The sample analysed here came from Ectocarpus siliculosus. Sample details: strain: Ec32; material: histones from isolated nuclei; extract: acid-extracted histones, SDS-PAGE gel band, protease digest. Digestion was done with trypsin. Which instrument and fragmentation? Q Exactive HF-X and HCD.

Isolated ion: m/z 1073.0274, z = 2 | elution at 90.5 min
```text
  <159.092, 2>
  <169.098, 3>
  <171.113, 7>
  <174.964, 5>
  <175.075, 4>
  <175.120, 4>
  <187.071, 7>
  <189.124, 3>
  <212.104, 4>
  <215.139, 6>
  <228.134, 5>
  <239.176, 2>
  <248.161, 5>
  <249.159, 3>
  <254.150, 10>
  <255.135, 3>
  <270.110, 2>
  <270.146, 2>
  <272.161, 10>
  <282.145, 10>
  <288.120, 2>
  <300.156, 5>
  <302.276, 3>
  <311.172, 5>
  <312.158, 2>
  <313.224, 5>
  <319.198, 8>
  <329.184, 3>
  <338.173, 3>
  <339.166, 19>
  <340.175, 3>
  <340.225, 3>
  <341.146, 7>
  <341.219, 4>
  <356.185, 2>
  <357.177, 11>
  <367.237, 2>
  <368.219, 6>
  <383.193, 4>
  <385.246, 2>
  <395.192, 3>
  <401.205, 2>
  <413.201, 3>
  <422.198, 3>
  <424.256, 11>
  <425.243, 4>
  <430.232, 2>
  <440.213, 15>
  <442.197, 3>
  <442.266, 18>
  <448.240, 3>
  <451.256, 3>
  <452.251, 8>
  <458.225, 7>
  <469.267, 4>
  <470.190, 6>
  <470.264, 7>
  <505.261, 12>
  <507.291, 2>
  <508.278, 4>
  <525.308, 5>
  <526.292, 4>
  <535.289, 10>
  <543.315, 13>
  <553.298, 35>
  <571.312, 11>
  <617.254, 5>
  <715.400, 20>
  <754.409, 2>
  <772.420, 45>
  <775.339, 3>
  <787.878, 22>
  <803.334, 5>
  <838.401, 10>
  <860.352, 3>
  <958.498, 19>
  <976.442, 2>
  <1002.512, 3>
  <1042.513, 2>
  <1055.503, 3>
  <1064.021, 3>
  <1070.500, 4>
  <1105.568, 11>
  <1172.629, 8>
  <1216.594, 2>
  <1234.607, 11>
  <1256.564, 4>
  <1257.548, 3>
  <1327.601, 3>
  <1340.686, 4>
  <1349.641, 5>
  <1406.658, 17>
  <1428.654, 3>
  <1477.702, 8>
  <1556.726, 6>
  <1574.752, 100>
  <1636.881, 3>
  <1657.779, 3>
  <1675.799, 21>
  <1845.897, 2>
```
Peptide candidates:
1. EGLGLTPAGDEFWGPLGEATK (99%)
Molecular formula: C97H145N23O32 | Share of listed intensity explained: 67% | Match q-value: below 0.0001
Assigned peaks:
y15: 1574.752
y8: 772.420
y15²⁺: 787.878
y16: 1675.799
y7: 715.400
y9: 958.498
b4-H2O: 339.166
a5: 442.266
y13: 1406.658
a6: 543.315
y5: 505.261
b4: 357.177
y10: 1105.568
b6: 571.312
y11: 1234.607
b3-H2O: 282.145
y16²⁺: 838.401
a3: 272.161
y14: 1477.702
y3: 319.198
b5-H2O: 452.251
b5: 470.264
b2: 187.071
PAGD internal: 341.146
GL internal: 171.113
LT internal: 215.139
y15-H2O: 1556.726
PAGDE internal: 470.190
b3: 300.156
GLG internal: 228.134
y12: 1349.641
y2: 248.161
PAGDEF internal: 617.254
GLGL internal: 341.219
a4: 329.184
y4: 448.240
PA internal: 169.098
p-H2O²⁺: 1064.021
y16-H2O: 1657.779
y4-H2O: 430.232
y8-H2O: 754.409
LGLT internal: 385.246
imm W: 159.092
TPA internal: 270.146
y18: 1845.897
y11-H2O: 1216.594